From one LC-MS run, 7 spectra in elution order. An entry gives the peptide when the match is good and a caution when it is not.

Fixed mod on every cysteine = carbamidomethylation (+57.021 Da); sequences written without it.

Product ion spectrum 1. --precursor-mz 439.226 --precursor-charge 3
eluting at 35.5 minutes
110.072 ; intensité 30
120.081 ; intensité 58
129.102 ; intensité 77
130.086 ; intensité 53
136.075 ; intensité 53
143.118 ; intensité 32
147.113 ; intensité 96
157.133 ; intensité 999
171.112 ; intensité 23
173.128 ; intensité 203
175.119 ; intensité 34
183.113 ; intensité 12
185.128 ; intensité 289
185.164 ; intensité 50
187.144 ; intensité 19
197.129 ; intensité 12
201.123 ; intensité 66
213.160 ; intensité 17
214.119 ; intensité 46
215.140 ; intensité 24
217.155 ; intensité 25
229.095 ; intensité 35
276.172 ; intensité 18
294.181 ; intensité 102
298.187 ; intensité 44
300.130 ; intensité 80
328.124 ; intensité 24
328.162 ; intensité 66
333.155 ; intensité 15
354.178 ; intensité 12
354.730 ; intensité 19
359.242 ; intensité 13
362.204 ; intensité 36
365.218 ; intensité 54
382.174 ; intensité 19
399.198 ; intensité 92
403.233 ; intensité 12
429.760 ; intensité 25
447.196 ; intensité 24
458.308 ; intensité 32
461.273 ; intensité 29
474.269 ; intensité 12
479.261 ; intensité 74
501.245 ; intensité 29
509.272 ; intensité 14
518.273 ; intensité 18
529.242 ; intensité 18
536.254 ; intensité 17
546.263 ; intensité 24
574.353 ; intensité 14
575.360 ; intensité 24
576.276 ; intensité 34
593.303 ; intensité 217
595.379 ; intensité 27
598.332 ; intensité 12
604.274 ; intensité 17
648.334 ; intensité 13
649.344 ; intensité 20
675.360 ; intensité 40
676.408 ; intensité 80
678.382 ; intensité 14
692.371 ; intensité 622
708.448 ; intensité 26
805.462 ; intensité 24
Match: H(+15.99)RPELIEYDK
Chance of being right: 25%
Close rivals: HRP(+15.99)ELIEYDK [5%]
The peaks do not settle the modification site.
Marked peaks (top candidate):
  147.113 y1+
  129.102 y1-H2O+
  136.075 imm. Y
  130.086 y1-NH3+
  576.276 b9-H2O++
  110.072 imm. H
  649.344 b5+
  536.254 b4+

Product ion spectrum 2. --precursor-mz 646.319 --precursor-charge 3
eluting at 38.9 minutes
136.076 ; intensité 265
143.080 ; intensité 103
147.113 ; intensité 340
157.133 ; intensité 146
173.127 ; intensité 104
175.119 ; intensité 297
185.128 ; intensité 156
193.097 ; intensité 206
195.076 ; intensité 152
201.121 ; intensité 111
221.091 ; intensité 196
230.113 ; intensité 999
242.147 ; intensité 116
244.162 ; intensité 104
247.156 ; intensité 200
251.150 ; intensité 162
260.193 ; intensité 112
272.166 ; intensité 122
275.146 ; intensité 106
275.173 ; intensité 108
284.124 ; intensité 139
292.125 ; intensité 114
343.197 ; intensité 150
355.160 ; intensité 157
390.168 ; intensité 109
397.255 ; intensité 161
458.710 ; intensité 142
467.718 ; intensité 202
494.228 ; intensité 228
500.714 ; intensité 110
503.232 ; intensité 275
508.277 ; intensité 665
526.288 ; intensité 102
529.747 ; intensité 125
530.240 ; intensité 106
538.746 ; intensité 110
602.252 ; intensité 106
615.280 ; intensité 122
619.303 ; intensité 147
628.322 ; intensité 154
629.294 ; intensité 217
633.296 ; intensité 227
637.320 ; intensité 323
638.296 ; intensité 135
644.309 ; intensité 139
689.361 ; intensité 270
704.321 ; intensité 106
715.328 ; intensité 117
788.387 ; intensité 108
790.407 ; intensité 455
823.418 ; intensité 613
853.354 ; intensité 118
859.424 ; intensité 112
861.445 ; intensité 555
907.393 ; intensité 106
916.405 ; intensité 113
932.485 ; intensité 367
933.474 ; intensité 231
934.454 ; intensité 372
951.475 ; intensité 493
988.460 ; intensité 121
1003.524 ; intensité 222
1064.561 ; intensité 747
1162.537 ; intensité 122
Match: (+42.01)-LHDKDPGEAAATYEHIK
Chance of being right: 40%
Marked peaks:
  861.445 y7+
  790.407 y6+
  932.485 y8+
  147.113 y1+
  503.232 b9++
  689.361 y5+
  136.076 imm. Y
  494.228 b9-H2O++
  633.296 b5-H2O+
  1003.524 y9+
  467.718 b8++
  397.255 y3+
  355.160 int PGEA
  458.710 b8-H2O++
  284.124 int PGE
  529.747 b10-H2O++
  916.405 b8-H2O+
  260.193 y2+
  538.746 b10++
  275.146 b2-H2O+
  530.240 b10-NH3++
  526.288 y4+

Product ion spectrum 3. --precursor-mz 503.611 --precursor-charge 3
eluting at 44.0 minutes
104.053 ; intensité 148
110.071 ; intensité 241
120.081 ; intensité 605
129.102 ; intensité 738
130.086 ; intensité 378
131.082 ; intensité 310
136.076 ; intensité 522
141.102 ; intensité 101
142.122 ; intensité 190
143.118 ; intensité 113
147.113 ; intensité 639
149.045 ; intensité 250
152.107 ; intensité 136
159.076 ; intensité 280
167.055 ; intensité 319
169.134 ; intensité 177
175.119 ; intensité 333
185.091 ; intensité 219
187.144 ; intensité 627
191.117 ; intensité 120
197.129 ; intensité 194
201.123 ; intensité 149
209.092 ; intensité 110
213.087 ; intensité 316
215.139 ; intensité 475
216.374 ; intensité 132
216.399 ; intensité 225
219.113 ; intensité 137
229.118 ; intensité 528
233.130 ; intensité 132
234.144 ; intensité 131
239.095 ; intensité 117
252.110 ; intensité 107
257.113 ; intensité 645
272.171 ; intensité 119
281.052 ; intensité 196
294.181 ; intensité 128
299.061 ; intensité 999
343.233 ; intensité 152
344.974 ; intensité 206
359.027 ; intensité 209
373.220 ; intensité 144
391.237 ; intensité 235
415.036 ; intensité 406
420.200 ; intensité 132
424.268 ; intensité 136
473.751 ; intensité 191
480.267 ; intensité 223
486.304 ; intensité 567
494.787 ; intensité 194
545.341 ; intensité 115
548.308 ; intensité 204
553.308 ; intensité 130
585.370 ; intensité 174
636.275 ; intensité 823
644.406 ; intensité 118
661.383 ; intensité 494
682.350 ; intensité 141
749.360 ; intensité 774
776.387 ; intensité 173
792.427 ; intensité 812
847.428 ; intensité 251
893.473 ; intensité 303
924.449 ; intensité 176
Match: (+26.02)-RLQEENQVITPR
Chance of being right: 30%
Marked peaks:
  486.304 y4+
  175.119 y1+
  924.449 b7+
  585.370 y5+
  373.220 y3+
  682.350 b5+
  424.268 b3+
  553.308 b4+
  272.171 y2+

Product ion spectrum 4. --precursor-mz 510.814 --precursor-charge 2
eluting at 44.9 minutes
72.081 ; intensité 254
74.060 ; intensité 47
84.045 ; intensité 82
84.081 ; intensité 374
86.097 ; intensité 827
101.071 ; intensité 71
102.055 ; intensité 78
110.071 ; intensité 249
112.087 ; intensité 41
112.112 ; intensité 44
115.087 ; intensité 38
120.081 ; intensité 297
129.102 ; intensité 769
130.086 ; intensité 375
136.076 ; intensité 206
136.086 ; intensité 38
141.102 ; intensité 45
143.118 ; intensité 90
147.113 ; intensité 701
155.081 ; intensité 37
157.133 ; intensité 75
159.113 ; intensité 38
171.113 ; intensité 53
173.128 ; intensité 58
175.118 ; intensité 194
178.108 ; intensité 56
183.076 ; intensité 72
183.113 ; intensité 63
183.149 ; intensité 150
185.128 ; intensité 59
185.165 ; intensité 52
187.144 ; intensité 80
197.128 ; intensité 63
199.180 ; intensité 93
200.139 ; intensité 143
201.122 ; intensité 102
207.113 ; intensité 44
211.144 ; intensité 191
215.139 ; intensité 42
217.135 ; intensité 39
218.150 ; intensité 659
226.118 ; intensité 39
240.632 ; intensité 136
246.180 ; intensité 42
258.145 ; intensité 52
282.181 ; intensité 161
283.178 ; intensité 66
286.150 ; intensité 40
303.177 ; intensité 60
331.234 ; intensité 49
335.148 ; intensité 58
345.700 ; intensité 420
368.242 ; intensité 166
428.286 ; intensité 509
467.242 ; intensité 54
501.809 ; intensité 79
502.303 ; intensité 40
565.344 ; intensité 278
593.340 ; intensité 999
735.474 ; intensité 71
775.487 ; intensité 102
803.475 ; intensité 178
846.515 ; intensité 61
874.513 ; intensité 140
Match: (+42.01)-RSPPIPLAK
Chance of being right: 80%
Marked peaks:
  593.340 b5+
  86.097 imm. L/I
  129.102 y1-H2O+
  147.113 y1+
  218.150 y2+
  428.286 y4+
  345.700 b6++
  130.086 y1-NH3+
  84.081 imm. K-NH3
  565.344 a5+
  211.144 int PI
  803.475 b7+
  368.242 y7++
  282.181 int PLA
  183.149 int PI-CO
  200.139 y2-H2O+
  874.513 b8+
  240.632 b4++
  201.122 y2-NH3+
  501.809 precursor-H2O++
  157.133 int LA-CO
  735.474 y7+
  846.515 a8+
  185.128 int LA
  331.234 y3+
  112.087 imm. R-NH3
  502.303 precursor-NH3++
  286.150 b2+

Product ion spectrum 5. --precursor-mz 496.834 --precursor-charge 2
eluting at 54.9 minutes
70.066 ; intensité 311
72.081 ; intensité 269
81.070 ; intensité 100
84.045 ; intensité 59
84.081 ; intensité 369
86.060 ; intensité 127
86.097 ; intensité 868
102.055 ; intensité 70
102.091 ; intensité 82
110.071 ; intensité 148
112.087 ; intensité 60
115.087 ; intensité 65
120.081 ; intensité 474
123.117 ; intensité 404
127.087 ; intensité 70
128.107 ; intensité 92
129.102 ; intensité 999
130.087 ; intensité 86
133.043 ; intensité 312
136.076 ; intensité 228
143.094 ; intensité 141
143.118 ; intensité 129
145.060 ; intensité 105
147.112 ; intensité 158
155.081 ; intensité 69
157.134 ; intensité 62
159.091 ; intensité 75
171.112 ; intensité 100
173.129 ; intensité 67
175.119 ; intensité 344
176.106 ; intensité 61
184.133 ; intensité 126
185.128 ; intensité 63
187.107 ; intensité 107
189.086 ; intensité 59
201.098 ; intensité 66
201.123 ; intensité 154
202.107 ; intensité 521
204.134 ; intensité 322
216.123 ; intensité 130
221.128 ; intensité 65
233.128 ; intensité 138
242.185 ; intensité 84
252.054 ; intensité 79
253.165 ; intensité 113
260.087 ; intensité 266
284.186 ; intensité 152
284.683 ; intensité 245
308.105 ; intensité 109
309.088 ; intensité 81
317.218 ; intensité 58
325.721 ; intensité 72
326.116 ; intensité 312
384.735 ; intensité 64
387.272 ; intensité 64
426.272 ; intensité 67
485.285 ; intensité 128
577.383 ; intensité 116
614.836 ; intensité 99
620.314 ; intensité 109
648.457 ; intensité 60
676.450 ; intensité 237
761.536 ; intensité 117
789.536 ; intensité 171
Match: none found

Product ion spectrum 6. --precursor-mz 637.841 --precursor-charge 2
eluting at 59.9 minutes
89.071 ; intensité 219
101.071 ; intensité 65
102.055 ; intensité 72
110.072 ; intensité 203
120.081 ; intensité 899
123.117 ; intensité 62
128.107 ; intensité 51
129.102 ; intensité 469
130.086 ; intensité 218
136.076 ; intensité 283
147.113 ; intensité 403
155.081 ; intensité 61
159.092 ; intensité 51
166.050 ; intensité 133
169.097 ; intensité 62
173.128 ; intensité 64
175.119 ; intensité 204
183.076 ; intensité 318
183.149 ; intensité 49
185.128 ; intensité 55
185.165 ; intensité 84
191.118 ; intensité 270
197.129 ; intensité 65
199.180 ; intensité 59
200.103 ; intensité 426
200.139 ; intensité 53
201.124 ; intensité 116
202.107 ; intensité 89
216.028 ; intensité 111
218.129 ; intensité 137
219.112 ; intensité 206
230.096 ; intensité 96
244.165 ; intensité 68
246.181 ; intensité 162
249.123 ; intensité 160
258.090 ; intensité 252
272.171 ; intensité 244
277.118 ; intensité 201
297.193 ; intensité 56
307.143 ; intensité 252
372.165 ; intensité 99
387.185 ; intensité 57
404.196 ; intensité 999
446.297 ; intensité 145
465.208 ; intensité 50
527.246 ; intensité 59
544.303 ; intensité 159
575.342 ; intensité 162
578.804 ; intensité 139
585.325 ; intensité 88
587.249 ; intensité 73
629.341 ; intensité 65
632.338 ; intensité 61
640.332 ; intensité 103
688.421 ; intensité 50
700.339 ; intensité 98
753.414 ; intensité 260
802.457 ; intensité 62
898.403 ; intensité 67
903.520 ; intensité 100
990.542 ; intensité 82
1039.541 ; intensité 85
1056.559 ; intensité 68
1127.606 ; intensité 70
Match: FAH(+15.99)TNIESLVK
Chance of being right: 90%
From protein: Protein disulfide-isomerase A3 (Pdia3, P27773) | Species: Mus musculus
Marked peaks:
  120.081 imm. F
  129.102 y1-H2O+
  147.113 y1+
  191.118 a2+
  130.086 y1-NH3+
  219.112 b2+
  110.072 imm. H
  575.342 y5+
  246.181 y2+
  446.297 y4+
  903.520 y8+
  372.165 b3+
  700.339 b6+
  1039.541 y9-NH3+
  587.249 b5+
  102.055 imm. E
  1127.606 y10+
  1056.559 y9+
  898.403 b8-H2O+
  802.457 y7+
  688.421 y6+

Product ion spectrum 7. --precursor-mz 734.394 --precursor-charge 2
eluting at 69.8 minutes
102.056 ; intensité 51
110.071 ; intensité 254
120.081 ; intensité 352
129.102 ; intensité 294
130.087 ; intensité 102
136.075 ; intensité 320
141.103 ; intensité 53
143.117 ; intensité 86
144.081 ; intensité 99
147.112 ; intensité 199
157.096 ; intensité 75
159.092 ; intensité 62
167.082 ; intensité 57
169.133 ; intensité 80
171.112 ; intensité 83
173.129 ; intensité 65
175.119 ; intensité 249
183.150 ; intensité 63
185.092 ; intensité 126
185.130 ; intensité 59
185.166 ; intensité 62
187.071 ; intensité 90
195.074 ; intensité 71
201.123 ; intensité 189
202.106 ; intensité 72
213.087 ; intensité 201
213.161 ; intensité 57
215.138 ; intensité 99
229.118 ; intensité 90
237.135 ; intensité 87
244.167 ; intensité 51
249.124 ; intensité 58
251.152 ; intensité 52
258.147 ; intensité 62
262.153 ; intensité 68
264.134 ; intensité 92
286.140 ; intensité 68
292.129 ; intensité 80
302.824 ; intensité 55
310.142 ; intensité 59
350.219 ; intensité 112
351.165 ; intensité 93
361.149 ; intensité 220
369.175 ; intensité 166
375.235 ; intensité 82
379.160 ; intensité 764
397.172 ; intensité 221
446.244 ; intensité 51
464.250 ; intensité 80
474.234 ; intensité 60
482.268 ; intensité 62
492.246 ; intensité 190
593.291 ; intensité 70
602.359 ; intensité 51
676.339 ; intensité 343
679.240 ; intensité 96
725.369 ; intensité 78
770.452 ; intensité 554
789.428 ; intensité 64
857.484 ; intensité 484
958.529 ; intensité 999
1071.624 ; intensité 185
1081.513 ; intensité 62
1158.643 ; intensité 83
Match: (+26.02)-EGPSLTSPAQVLSR
Chance of being right: 85%
From protein: Triokinase/FMN cyclase (Tkfc, Q8VC30) | Species: Mus musculus
Marked peaks:
  958.529 y9+
  379.160 b4-H2O+
  770.452 y7+
  857.484 y8+
  175.119 y1+
  397.172 b4+
  213.087 b2+
  492.246 b5-H2O+
  201.123 int SL
  1071.624 y10+
  369.175 a4+
  185.092 a2+
  215.138 int LT
  1158.643 y11+
  375.235 y3+
  292.129 b3-H2O+
  195.074 b2-H2O+
  593.291 b6-H2O+
  262.153 y2+
  286.140 int TSP
  173.129 int SL-CO
  185.166 int VL-CO
  310.142 b3+
  213.161 int VL
  602.359 y5+
  102.056 imm. E

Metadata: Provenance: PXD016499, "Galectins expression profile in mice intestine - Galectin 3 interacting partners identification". The sample was prepared from Mus musculus. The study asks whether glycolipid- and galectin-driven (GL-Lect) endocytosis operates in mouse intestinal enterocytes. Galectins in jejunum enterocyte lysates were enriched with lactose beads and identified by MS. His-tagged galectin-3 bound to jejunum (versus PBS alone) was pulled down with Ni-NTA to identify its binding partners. Sample conditions: strain: C57BL/6; material: jejunum enterocytes. enzyme=trypsin. Fragmentation | HCD.